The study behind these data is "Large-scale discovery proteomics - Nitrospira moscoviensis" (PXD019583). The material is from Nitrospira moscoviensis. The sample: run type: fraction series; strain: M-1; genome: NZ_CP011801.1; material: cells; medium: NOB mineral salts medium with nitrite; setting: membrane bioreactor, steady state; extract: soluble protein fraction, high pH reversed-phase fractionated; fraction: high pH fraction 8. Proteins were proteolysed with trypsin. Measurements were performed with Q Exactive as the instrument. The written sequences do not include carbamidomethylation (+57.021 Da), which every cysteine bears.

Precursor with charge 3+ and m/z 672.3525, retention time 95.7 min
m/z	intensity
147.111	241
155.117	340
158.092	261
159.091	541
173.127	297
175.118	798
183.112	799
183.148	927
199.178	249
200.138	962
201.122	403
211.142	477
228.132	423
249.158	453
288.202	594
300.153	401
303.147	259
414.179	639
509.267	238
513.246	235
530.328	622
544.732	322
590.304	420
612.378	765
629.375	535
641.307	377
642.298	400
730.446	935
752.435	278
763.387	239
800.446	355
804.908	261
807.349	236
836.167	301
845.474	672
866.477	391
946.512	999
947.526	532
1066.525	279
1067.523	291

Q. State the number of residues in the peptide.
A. 18 residues long.

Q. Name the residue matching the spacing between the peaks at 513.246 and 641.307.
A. The separation is 128.061, consistent with glutamine (Q) at residue mass 128.059.

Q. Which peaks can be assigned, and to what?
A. 175.118 [y1] | 288.202 [y2] | 530.328 [y4] | 730.446 [y6] | 845.474 [y7] | 946.512 [y8] | 228.132 [b2] | 513.246 [b5] | 641.307 [b6] | 158.092 [y1-NH3] | 200.138 [a2] | 414.179 [int. PMGQ]

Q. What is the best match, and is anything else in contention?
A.
* QVPMGQVETVTDSLIELR, probability 99%

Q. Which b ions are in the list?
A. b2, b5 and b6.